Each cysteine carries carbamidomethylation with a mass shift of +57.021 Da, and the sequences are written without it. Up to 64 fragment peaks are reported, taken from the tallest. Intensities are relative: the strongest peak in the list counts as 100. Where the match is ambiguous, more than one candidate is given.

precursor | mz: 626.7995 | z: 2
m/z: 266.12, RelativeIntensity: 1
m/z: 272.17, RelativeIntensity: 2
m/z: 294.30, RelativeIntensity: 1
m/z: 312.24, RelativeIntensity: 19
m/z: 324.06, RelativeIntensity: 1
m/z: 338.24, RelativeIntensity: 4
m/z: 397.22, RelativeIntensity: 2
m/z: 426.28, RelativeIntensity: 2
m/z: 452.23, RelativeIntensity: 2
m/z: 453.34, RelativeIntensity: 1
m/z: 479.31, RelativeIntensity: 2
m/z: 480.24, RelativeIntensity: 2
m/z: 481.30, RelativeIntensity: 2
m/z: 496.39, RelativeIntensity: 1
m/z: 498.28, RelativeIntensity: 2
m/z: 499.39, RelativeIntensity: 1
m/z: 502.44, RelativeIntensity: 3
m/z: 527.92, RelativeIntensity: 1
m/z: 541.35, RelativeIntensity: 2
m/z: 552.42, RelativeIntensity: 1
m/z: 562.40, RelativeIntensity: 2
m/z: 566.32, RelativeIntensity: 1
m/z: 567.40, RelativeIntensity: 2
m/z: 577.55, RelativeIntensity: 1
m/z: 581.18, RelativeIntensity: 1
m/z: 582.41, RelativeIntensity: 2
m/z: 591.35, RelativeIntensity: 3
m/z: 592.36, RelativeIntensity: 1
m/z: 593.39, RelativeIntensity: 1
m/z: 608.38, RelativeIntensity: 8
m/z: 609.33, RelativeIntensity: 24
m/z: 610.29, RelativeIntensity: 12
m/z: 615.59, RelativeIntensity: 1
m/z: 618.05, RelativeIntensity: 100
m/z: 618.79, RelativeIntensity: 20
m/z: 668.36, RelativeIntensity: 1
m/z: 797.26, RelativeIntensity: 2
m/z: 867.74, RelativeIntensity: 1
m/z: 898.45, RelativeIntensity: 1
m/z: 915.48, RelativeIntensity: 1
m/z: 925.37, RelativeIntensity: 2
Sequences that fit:
#1 QAKQESNEYR | 99%
Elemental formula: C51H81N17O20
Theoretical neutral mass: 1251.5844 Da
Precursor error: +0.1 ppm
Matched intensity: 44%
Source protein: Vimentin (Vim, P31000)
Residues: 311-320
Neutral mass: 1251.584 Da
Order not shown by the fragments: Q1-K3, Q4-E8, Y9-R10
Marked peaks: {"338.24": "y2+", "618.05": "precursor-H2O++", "925.37": "y7+"}

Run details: This one is from Rattus norvegicus. Retina proteins trypsin-digested, C18 cleanup; nanoLC (bioZen Peptide XB-C18, 15 cm, 100 min gradient) on LTQ Orbitrap Velos Pro, data-dependent acquisition, Orbitrap MS1 at 60,000, ion-trap CID MS/MS; label-free spectral counting. enzyme=trypsin. The peptides were measured on LTQ Orbitrap Velos. Fragment tolerance: 0.5 m/z.